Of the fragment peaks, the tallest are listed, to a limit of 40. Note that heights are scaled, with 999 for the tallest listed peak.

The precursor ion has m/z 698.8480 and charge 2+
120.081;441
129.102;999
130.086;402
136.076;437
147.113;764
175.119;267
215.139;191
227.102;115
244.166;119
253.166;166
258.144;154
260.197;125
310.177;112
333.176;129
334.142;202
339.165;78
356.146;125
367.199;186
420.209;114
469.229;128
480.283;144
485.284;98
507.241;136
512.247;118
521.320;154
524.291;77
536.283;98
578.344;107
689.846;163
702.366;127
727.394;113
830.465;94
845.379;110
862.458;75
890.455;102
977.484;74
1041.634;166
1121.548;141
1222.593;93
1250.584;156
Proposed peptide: LRYFFYSSGEK - 0.99
Calculated mass: 1395.6823 Da; Bonds covered: 6 of 10; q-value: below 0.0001; Neutral mass: 1395.681 Da; Order taken from the database: L1-F5
Annotated peaks:
120.081;441 <immonium F>
129.102;999 <y1-H2O>
130.086;402 <y1-NH3>
136.076;437 <immonium Y>
147.113;764 <y1>
175.119;267 <none>
215.139;191 <none>
227.102;115 <none>
244.166;119 <none>
253.166;166 <b2-NH3>
258.144;154 <y2-H2O>
260.197;125 <none>
310.177;112 <none>
333.176;129 <y3>
334.142;202 <none>
339.165;78 <none>
356.146;125 <none>
367.199;186 <none>
420.209;114 <y4>
469.229;128 <none>
480.283;144 <none>
485.284;98 <none>
507.241;136 <y5>
512.247;118 <none>
521.320;154 <none>
524.291;77 <none>
536.283;98 <none>
578.344;107 <none>
689.846;163 <precursor-H2O^2>
702.366;127 <none>
727.394;113 <b5>
830.465;94 <none>
845.379;110 <none>
862.458;75 <a6>
890.455;102 <b6>
977.484;74 <b7>
1041.634;166 <none>
1121.548;141 <b9>
1222.593;93 <a10>
1250.584;156 <b10>

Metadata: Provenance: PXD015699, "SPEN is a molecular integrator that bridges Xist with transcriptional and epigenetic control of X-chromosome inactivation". Sampled organism(s): Mus musculus. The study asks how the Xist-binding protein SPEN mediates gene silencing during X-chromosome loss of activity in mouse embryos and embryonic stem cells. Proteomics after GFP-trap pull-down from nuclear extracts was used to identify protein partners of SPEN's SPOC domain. The sample: material: nuclear extract; extract: GFP-trap immunoprecipitate. Peptides were generated by digestion with trypsin. For these measurements the instrument was Q Exactive HF-X and fragmentation was done by HCD.